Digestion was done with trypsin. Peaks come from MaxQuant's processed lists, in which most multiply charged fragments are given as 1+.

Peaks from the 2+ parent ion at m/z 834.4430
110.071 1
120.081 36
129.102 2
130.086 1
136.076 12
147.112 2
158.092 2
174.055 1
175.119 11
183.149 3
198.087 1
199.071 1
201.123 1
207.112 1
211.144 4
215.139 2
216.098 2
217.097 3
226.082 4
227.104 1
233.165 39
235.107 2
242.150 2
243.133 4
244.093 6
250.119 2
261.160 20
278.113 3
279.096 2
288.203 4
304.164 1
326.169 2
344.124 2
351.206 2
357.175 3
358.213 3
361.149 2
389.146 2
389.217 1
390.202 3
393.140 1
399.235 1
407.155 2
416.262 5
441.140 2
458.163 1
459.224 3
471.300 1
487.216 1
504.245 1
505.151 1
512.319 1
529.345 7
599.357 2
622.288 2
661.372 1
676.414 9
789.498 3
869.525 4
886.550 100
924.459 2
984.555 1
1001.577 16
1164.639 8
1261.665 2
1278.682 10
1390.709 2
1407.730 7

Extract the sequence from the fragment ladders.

The precursor has m/z 834.4430 and charge 2+, which gives a neutral mass of 1666.871 Da.

Reading from the C-terminal end, the y series starts at water plus a proton (19.018):
y1 175.119: +156.101 = R
y2 288.203: +113.084 = L/I
y3 416.262: +128.059 = Q
y4 529.345: +113.083 = L/I
y5 676.414: +147.069 = F
y6 789.498: +113.084 = L/I
y7 886.550: +97.052 = P
y8 1001.577: +115.027 = D
y9 1164.639: +163.062 = Y
y10 1278.682: +114.043 = N
y11 1407.730: +129.048 = E
Between the last y ion and the whole peptide (MH+): 260.15 = a gap (could be F + L/I, in either order)

b ions in order from the N-terminus, measured from a proton (1.007):
b2 261.160: +260.153 = a gap (could be F + L/I, in either order)
b3 390.202: +129.042 = E
b4 504.245: +114.043 = N

Together the steps give [260.153 Da]ENYDPLFLQLR, with each open stretch written as its mass. Each L may be isoleucine.

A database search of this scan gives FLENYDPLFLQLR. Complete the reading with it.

FL weighs 260.152, for the gap of 260.153.
The whole peptide comes to 1666.872 Da, against 1666.871 measured.

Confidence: 0.99
Explained peaks:
  175.119 y1
  288.203 y2
  416.262 y3
  529.345 y4
  676.414 y5
  789.498 y6
  886.550 y7
  1001.577 y8
  1164.639 y9
  1278.682 y10
  1407.730 y11
  261.160 b2
  390.202 b3
  504.245 b4
  158.092 y1-NH3
  399.235 y3-NH3
  512.319 y4-NH3
  869.525 y7-NH3
  984.555 y8-NH3
  1261.665 y10-NH3
  1390.709 y11-NH3
  487.216 b4-NH3
  233.165 a2
  183.149 PL-CO internal
  211.144 PL internal
  215.139 LE-CO internal
  216.098 EN-CO internal
  226.082 EN-H2O internal
  242.150 LQ internal
  243.133 LE internal
  244.093 EN internal
  250.119 NY-CO internal
  278.113 NY internal
  279.096 YD internal
  326.169 DPL internal
  357.175 LEN internal
  358.213 PLF internal
  389.146 ENY-H2O internal
  389.217 FLQ internal
  393.140 NYD internal
  407.155 ENY internal
  471.300 PLFL internal
  599.357 PLFLQ internal
  120.081 immonium F
  136.076 immonium Y